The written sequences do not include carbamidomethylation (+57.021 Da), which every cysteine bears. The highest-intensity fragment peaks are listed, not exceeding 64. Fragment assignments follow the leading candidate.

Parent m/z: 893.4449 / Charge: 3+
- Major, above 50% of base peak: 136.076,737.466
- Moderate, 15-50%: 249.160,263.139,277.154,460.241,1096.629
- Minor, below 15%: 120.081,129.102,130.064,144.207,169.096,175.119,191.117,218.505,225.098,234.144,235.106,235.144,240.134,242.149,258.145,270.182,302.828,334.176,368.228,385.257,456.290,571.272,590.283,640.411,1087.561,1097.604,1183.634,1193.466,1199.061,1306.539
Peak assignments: 175.12 (y1 +R), 385.26 (y3 +PI), 456.29 (y4 +A), 640.41 (y6 +AI), 737.47 (y7 +P), 1096.63 (y10 +PFD), 1183.63 (y11 +S), 277.15 (b2 +IY), 368.23 (y3-NH3), 249.16 (a2), 169.10 (internal-PA), 225.10 (internal-HS), 242.15 (internal-IQ), 120.08 (imm(F)), 136.08 (imm(Y))
Match: IYIQNVDHCNTHSPFDPAIAPIR, probability 0.90
Modified residues: only the fixed ones
Elemental formula: C119H180N34O35S
Theoretical neutral mass: 2677.3071 Da
Precursor mass error: +2.2 ppm
Explained intensity: 65%
Backbone bonds with an ion: 8 of 22
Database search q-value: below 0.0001
Organism: Proteus mirabilis
Measured neutral mass: 2677.313 Da
Probable co-eluting peptide: VYAFLGDGEMDEPESK/2 at m/z 893.89, with 234.14 (y2), 263.14 (b2), 334.18 (b3), 460.24 (y4), 1193.47 (y11), 1306.54 (y12)

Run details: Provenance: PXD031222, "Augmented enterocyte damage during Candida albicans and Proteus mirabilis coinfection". Species in the dataset: Candida albicans and Proteus mirabilis HI4320. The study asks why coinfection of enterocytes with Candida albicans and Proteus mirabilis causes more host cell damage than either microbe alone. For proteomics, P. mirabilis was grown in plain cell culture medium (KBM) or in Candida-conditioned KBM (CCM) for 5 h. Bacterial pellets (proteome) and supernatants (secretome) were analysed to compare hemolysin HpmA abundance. Sample details: strain: HI4320; medium: KBM cell culture medium; treatment: none (unconditioned medium); time: 5 h. Protease used: trypsin. Spectrometer: Q Exactive HF.